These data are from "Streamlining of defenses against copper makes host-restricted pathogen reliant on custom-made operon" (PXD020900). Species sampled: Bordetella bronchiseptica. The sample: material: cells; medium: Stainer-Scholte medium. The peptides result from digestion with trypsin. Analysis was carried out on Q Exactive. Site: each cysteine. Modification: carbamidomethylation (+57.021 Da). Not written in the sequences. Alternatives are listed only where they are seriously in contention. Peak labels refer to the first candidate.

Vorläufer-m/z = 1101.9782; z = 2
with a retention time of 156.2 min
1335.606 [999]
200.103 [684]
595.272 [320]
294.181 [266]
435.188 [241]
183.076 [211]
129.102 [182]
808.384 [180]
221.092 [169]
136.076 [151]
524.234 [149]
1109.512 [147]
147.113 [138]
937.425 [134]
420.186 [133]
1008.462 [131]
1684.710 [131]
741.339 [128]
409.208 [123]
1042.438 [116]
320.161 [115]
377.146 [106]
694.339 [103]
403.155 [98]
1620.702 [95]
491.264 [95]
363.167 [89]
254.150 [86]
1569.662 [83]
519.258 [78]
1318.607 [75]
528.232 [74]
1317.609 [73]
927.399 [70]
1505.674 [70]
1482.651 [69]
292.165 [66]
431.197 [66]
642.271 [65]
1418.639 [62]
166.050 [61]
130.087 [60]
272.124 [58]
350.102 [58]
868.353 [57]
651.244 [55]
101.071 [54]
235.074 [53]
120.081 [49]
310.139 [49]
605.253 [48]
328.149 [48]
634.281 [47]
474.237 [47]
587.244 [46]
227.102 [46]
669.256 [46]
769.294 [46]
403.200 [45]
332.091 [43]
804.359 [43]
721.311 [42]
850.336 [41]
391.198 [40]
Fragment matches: 101.071 is immonium Q, 120.081 is immonium F, 129.102 is y1-H2O, 130.087 is y1-NH3, 136.076 is immonium Y, 147.113 is y1, 183.076 is b2-NH3, 200.103 is b2, 221.092 is internal YG, 227.102 is internal PE, 235.074 is internal SM[+15.9949], 272.124 is internal GVD, 294.181 is y2, 310.139 is internal PET-H2O, 320.161 is internal YGV, 328.149 is internal PET, 332.091 is internal DSM[+15.9949]-H2O, 350.102 is internal DSM[+15.9949], 363.167 is b3, 391.198 is y3-H2O, 409.208 is y3, 420.186 is b4, 435.188 is internal YGVD, 491.264 is a5, 519.258 is b5, 524.234 is y4, 528.232 is internal PETAE, 595.272 is y5, 634.281 is b6, 642.271 is internal PETAEN, 694.339 is y6, 721.311 is b7, 808.384 is y7, 850.336 is b8-H2O, 868.353 is b8, 937.425 is y8, 1008.462 is y9, 1109.512 is y10, 1335.606 is y12, 1418.639 is y13-CH4SO, 1482.651 is y13, 1505.674 is y14-CH4SO, 1569.662 is y14, 1620.702 is y15-CH4SO, 1684.710 is y15
Sequence: AQYGVDSM[+15.9949]PETAENVADDFK
Reliability: very strong, 99%
PTMs: oxidation on M8 | Formula: C93H139N23O37S | Precursor mass error: -0.2 ppm | Cleavages seen: 17 of 19 | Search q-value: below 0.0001 | Residues the ladder does not order: A1-Q2, P9-E10